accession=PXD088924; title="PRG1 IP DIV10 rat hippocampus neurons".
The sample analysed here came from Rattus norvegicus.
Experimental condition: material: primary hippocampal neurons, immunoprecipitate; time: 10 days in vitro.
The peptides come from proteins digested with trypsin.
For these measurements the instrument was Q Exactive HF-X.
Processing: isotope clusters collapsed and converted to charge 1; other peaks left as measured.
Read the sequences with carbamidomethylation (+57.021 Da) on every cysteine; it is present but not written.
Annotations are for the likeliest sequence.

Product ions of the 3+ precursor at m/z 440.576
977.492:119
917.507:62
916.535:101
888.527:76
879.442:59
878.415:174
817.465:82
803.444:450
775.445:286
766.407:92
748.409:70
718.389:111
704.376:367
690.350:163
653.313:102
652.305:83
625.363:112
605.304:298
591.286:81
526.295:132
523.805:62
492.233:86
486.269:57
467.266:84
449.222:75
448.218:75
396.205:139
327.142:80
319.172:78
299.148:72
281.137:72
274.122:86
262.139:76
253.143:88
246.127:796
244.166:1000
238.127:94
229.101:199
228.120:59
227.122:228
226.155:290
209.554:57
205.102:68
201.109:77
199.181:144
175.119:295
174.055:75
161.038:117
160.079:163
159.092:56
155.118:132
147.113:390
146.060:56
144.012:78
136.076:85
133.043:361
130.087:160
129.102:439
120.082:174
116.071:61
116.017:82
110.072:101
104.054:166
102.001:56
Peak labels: 120.082 immonium F | 133.043 a1+ | 175.119 y1+ | 246.127 a2+ | 274.122 b2+ | 467.266 y9++ | 523.805 y10++ | 704.376 b6+
Hits:
- CLLIGFEAAGLR (45%)
Neutral mass: 1318.706 Da